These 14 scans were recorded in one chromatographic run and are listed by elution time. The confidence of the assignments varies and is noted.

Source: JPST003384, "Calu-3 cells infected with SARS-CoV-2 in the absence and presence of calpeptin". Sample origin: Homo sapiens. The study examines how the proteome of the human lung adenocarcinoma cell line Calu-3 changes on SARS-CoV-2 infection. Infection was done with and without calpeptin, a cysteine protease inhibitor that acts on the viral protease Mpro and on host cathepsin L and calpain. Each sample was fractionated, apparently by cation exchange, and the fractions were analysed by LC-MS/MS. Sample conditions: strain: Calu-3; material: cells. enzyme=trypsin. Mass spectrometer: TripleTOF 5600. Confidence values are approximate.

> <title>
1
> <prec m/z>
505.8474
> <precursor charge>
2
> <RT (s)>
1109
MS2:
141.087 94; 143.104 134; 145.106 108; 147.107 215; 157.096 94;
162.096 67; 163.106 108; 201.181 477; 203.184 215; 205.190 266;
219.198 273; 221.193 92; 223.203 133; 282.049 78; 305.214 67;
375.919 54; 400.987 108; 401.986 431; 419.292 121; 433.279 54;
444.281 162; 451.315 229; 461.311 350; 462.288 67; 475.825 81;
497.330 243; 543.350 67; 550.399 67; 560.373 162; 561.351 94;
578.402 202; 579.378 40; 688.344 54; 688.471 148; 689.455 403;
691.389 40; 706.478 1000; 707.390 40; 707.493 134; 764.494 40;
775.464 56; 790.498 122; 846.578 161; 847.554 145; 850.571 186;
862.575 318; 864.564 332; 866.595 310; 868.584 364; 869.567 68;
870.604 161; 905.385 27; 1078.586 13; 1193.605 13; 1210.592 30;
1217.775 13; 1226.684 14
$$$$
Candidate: not identified

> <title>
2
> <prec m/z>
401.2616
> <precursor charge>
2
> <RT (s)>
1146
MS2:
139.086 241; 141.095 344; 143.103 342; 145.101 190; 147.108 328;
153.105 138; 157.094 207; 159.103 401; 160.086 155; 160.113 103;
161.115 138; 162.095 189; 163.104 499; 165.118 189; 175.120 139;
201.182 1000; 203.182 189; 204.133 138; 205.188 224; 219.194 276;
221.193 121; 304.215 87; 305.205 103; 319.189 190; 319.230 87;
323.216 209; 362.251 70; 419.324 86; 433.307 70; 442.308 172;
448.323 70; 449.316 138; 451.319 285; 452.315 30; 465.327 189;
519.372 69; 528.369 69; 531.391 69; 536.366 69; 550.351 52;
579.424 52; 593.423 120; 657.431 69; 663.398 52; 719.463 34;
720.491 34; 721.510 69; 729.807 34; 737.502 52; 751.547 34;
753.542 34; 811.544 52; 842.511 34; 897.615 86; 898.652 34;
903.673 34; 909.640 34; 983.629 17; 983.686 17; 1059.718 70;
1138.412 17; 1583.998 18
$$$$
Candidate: unidentified

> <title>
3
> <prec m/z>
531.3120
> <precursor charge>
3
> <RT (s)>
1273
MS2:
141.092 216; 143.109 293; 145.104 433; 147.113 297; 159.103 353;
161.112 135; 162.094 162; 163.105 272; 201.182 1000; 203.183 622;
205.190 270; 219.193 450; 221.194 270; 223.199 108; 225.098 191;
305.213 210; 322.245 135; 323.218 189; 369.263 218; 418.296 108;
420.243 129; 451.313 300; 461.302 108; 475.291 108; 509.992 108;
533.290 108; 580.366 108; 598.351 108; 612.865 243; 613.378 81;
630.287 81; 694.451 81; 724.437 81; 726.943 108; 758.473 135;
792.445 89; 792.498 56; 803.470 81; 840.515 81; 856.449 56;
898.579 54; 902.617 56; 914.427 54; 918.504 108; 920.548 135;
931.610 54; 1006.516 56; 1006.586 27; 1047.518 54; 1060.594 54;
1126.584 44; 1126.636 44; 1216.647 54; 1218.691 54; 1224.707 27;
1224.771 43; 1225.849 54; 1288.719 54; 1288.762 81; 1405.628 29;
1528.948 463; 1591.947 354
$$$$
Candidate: no confident match

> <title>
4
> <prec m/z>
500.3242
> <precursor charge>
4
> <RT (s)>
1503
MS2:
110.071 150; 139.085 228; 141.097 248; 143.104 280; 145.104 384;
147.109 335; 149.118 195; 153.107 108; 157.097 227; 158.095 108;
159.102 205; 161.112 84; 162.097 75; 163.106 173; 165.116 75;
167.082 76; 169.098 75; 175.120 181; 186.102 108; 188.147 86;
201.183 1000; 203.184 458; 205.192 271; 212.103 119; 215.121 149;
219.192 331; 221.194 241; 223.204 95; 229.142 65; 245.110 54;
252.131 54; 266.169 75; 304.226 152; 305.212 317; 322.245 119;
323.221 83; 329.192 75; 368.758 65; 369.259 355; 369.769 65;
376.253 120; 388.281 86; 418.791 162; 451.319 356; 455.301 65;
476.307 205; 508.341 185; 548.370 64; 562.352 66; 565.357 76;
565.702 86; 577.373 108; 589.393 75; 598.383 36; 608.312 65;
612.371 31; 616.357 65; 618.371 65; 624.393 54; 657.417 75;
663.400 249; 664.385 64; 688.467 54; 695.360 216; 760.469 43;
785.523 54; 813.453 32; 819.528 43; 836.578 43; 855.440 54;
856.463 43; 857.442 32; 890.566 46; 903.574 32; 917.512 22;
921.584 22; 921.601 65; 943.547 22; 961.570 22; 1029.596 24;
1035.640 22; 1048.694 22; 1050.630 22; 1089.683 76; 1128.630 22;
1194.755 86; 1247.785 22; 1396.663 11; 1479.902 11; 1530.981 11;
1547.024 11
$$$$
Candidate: no peptide assigned

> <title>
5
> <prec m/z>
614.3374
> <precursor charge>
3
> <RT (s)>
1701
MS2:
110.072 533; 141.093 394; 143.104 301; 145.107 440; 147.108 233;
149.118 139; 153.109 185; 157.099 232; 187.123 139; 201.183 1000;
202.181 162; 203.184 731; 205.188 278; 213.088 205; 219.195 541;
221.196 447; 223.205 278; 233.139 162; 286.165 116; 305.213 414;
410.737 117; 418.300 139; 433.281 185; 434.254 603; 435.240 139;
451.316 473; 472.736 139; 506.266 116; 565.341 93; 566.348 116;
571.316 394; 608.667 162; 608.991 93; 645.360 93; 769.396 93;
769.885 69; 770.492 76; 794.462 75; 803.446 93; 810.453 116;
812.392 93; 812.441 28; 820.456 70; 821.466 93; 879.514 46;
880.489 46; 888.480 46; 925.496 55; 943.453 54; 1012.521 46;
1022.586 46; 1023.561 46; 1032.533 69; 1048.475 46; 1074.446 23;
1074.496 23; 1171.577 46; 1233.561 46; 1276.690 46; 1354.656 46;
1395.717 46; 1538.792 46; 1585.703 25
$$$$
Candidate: unassigned

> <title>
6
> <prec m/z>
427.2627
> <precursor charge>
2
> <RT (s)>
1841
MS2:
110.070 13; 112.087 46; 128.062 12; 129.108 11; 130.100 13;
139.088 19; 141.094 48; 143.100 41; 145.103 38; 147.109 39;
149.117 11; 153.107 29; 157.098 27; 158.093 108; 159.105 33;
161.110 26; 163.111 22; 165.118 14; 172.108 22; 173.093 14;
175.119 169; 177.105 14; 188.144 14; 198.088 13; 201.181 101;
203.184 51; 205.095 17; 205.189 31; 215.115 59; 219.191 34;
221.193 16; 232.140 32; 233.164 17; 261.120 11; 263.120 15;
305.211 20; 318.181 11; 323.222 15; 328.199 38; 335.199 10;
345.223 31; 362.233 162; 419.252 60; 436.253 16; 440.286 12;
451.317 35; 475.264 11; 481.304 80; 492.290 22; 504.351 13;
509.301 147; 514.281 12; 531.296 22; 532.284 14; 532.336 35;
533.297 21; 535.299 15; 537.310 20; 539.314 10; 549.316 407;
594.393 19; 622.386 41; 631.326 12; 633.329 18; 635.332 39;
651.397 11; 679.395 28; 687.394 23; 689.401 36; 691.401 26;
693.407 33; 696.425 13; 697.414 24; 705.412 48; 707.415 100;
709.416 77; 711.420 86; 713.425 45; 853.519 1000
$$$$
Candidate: unknown

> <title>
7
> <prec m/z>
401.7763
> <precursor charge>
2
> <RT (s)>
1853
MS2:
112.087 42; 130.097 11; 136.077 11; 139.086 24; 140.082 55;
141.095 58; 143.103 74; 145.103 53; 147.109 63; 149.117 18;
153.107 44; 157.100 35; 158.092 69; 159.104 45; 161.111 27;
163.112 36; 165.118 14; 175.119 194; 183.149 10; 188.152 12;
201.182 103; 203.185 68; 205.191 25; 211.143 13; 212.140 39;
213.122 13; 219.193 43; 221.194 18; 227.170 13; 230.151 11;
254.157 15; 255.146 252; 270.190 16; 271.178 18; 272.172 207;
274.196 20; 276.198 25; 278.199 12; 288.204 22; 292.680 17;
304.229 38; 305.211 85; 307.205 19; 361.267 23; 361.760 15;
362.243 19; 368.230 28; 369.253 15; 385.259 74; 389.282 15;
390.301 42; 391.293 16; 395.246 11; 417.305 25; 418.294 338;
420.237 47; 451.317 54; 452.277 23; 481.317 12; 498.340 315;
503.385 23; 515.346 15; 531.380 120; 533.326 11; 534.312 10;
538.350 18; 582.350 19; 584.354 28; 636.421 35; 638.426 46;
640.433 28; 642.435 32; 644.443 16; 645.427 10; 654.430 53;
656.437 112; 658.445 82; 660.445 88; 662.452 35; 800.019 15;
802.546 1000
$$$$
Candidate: unassigned

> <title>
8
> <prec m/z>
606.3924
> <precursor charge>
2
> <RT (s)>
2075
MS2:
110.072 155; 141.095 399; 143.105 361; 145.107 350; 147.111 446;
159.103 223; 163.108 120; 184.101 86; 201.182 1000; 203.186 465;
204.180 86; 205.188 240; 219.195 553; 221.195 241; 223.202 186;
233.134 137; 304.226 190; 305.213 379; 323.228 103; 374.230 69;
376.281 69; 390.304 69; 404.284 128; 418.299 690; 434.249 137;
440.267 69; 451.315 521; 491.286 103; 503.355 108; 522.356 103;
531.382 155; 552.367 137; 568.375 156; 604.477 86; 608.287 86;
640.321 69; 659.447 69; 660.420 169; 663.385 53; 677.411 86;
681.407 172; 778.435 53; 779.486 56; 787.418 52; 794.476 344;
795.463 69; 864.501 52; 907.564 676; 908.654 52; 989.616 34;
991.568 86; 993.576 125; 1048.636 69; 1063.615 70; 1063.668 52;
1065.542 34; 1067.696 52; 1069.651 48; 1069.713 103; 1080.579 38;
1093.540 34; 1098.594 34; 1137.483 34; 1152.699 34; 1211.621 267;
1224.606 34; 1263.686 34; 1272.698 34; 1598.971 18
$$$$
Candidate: no reliable match

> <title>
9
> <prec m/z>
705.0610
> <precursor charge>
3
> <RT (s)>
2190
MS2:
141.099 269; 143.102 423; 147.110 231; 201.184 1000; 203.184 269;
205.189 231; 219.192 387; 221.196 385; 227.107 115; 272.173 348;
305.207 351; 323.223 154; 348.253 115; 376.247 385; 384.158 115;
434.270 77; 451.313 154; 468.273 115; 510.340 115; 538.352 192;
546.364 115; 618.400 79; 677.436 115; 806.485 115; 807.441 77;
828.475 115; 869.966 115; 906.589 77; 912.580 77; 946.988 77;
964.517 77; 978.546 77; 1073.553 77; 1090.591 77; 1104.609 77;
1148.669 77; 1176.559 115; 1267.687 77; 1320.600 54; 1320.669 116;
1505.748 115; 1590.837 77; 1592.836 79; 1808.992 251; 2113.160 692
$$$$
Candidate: unknown

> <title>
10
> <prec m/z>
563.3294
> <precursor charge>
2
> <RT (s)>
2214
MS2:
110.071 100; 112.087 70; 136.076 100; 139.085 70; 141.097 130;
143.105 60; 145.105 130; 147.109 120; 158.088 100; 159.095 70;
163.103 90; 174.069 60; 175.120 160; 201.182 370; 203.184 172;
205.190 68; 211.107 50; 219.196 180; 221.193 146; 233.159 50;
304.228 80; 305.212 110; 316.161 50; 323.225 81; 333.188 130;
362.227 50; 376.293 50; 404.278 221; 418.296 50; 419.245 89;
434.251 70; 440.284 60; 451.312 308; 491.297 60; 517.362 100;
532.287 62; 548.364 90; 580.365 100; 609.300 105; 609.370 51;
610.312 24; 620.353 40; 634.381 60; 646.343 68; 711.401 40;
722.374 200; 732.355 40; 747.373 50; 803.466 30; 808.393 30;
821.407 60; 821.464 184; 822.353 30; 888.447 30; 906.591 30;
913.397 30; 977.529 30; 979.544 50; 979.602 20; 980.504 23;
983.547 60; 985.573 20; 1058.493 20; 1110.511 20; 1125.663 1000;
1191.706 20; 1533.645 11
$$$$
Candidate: [iTRAQ8plex]-VLFEGTR
Reliability: 0.45
Assignments: {"y1": 175.120, "y3": 333.188, "y5": 609.300, "y6": 722.374, "b1": 404.278, "b2": 517.362, "y3-17": 316.161, "a1": 376.293, "Imm-R-17": 112.087, "whole tag": 305.212}

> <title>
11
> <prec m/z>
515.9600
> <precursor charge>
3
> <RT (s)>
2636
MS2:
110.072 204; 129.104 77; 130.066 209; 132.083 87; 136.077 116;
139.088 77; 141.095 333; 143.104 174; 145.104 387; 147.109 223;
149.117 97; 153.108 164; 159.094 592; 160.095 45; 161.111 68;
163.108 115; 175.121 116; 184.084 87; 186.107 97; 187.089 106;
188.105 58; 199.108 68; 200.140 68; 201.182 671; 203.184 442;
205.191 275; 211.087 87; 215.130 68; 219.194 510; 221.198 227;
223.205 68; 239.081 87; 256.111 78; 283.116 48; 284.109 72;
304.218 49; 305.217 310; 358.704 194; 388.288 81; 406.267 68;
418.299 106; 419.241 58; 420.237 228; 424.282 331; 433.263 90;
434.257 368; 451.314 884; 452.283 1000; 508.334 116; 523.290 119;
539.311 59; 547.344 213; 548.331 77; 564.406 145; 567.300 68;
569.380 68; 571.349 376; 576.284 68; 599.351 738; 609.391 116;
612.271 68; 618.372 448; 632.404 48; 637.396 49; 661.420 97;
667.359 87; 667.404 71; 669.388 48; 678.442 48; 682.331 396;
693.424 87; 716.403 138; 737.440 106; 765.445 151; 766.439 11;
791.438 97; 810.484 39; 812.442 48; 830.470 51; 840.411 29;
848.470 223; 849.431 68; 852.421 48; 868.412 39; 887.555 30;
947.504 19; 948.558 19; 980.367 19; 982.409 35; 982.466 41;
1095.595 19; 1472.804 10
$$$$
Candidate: [iTRAQ8plex]-DFDWNLK[iTRAQ8plex]
Reliability: 0.80
Assignments: {"y1": 451.314, "y2": 564.406, "y3": 678.442, "b1": 420.237, "b2": 567.300, "b3": 682.331, "b4": 868.412, "b5": 982.466, "y3-17": 661.420, "a2": 539.311, "a4": 840.411, "Imm-W": 159.094, "Imm-W isotope": 160.095}

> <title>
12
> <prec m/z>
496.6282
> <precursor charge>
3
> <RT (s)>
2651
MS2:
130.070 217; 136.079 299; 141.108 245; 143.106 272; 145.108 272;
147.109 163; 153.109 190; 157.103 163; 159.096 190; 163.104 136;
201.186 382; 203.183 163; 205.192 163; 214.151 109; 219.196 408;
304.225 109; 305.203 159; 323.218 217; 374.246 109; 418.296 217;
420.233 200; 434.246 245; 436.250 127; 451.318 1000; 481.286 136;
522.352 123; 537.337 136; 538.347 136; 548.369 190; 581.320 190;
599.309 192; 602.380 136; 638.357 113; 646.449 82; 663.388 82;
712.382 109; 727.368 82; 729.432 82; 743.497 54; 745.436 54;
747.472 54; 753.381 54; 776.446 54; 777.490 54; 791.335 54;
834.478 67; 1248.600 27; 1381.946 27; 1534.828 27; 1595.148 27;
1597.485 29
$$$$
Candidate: unassigned

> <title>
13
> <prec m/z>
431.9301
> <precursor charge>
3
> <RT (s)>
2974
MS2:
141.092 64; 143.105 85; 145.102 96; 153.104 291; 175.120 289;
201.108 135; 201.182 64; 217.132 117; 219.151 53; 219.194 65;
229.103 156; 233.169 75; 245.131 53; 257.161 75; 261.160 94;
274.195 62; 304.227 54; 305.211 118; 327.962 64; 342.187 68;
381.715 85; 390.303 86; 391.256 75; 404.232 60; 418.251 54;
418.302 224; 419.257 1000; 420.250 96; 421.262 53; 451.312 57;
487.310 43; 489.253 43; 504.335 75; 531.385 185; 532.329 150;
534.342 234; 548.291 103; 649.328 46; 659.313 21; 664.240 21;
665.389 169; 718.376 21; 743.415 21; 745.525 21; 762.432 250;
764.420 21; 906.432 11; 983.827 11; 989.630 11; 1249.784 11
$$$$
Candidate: [iTRAQ8plex]-NIPMLFVR
Reliability: 0.85
Molecular formula: C53[13C]7H100N15[15N]O13S; Precursor mass error: +8.0 ppm; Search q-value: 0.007; Organism: Homo sapiens
Assignments: {"y1": 175.120, "y3": 421.262, "y4": 534.342, "y5": 665.389, "y6": 762.432, "y6(2+)": 381.715, "b1": 419.257, "y2-17": 257.161, "y3-17": 404.232, "b4-17": 743.415, "a1": 391.256, "a2": 504.335, "PM-28 internal": 201.108, "PM internal": 229.103, "ML internal": 245.131, "LF internal": 261.160, "IPM internal": 342.187, "PMLF internal": 489.253, "whole tag": 305.211}

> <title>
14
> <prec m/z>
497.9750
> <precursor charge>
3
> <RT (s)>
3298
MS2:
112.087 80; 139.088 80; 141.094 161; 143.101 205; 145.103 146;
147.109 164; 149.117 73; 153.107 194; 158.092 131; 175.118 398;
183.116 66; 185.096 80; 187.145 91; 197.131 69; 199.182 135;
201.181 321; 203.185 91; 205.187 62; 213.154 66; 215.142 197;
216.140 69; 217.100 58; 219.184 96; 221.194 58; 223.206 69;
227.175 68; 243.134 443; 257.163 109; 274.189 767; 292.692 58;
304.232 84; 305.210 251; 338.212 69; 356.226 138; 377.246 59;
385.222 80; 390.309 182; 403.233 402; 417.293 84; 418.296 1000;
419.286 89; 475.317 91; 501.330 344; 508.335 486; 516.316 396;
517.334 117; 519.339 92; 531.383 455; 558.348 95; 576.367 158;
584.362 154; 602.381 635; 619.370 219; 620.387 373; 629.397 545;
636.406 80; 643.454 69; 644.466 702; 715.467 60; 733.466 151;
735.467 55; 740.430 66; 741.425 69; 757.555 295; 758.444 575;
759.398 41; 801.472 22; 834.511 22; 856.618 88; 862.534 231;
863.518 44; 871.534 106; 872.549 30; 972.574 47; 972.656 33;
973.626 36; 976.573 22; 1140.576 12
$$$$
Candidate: no peptide assigned